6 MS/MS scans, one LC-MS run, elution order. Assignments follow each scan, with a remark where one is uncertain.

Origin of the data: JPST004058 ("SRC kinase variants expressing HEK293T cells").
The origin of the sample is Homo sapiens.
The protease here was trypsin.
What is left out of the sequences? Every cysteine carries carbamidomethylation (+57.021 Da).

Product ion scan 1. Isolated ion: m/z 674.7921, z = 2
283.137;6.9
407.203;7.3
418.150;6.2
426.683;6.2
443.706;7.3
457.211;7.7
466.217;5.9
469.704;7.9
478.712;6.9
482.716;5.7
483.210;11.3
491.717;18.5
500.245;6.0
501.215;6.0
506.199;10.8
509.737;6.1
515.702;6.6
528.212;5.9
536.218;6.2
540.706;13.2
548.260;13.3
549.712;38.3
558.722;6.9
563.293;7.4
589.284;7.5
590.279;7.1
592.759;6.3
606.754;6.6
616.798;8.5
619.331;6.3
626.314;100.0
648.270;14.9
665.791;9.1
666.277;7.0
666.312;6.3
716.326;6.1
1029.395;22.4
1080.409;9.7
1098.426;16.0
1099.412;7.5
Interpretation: RGSATSS(ph)SNTSLT - 25%; alternatively RGSATSSS(ph)NTSLT - 25%; alternatively RGSATS(ph)SSNTSLT - 20%; alternatively RGS(ph)ATSSSNTSLT - 10%; alternatively other - 20%
Localization is not certain.
Peaks accounted for for the leading candidate:
466.217  b_10-H3PO4++
506.199  b_10-H2O++
509.737  b_11-H3PO4++
549.712  b_11-H2O++
558.722  b_11++
606.754  b_12-NH3++
665.791  precursor-H2O++
666.277  precursor-NH3++
716.326  b_8-H3PO4+
1029.395  b_10+
1098.426  b_11-H2O+
1099.412  b_11-NH3+

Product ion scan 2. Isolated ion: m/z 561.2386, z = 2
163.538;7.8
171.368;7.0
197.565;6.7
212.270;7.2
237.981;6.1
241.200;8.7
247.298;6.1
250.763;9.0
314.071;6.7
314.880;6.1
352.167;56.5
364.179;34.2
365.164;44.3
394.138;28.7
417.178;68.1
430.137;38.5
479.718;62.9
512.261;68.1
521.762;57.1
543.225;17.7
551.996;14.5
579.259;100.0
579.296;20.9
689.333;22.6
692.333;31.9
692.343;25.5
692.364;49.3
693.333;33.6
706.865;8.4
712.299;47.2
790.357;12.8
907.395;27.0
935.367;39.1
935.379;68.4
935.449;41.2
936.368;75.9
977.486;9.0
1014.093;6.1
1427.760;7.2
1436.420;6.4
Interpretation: SVY(ph)LGTGCGK - 90%
Modified residues: phosphorylation on Y3
Monoisotopic mass: 1120.4624 Da
Species: Homo sapiens
Peaks accounted for:
430.137  b_3+
543.225  b_4+
579.259  y_6+
692.343  y_7+
935.367  y_8+

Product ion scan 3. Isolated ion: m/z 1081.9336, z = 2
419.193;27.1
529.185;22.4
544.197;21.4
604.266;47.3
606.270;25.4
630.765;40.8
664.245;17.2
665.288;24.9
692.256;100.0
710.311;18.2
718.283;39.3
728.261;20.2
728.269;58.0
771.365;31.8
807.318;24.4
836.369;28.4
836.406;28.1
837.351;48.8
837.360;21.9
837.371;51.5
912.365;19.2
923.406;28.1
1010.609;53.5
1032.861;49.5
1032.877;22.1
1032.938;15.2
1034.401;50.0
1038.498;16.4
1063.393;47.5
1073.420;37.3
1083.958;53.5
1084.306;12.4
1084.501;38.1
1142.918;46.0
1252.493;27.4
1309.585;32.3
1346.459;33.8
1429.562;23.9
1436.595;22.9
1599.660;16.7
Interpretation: STDSSSYPSPCASPS(ph)PPSSGK - 25%; alternatively STDSSSYPSPCAS(ph)PSPPSSGK - 20%; alternatively other - 55%
Localization is not certain.
Peaks accounted for for the leading candidate:
728.269  b_7+
807.318  b_8-H2O+
836.369  y_8+
912.365  b_9+
1032.938  precursor-H3PO4++
1073.420  precursor-NH3++

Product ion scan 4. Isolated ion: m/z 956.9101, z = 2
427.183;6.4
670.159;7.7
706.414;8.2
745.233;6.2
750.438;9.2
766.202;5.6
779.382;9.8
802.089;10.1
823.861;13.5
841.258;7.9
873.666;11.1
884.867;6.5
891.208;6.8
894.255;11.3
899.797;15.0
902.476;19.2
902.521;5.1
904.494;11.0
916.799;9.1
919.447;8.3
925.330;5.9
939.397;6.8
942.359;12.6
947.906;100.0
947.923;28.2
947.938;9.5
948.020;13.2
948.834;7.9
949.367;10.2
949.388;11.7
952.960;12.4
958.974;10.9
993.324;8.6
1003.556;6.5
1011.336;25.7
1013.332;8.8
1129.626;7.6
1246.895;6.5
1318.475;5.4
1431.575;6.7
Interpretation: EHCY(ph)NQVPVELSTEK - 90%
Modified residues: phosphorylation on Y4
Monoisotopic mass: 1911.8074 Da
Species: Homo sapiens
Peaks accounted for:
670.159  b_4+
766.202  b_5-H2O+
823.861  y_13++
894.255  b_6-H2O+
902.476  y_8+
947.906  precursor-H2O++
993.324  b_7-H2O+
1011.336  b_7+
1129.626  y_10+
1318.475  b_10-H2O+
1431.575  b_11-H2O+

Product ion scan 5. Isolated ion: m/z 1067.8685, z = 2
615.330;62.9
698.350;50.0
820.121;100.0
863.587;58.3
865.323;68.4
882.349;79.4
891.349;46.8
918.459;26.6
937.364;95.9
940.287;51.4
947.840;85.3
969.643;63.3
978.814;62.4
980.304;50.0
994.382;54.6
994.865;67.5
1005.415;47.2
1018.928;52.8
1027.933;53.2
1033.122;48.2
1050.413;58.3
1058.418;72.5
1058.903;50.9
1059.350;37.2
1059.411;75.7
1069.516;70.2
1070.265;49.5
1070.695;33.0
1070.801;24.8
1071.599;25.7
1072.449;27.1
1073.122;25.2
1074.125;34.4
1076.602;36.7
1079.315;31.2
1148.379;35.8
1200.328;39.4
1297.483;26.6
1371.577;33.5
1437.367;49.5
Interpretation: NQDYY(ph)DMES(ph)MVHADTR - 20%; alternatively NQDY(ph)YDMES(ph)MVHADTR - 20%; alternatively NQDY(ph)Y(ph)DMESMVHADTR - 15%; alternatively other - 45%
Localization is not certain.
Peaks accounted for for the leading candidate:
698.350  y_6+
1059.350  precursor-NH3++
1437.367  b_10+

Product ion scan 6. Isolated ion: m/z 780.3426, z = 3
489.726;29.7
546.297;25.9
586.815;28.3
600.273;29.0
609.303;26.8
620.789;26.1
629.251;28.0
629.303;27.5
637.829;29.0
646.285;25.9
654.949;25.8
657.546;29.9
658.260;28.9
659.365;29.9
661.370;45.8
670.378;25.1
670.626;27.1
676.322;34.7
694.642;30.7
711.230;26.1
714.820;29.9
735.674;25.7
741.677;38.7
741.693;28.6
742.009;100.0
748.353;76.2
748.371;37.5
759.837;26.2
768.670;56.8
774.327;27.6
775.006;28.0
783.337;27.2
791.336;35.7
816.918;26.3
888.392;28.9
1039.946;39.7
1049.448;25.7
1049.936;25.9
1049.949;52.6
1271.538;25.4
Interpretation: ELSNS(ph)PLRENSFGS(ph)PLEFR - 35%; alternatively ELS(ph)NSPLRENSFGS(ph)PLEFR - 15%; alternatively other - 50%
Localization is not certain.
Peaks accounted for for the leading candidate:
546.297  y_4-H2O+
661.370  y_5+
670.626  y_16+++
759.837  y_12++
774.327  precursor-H2O+++
1039.946  y_17-H2O++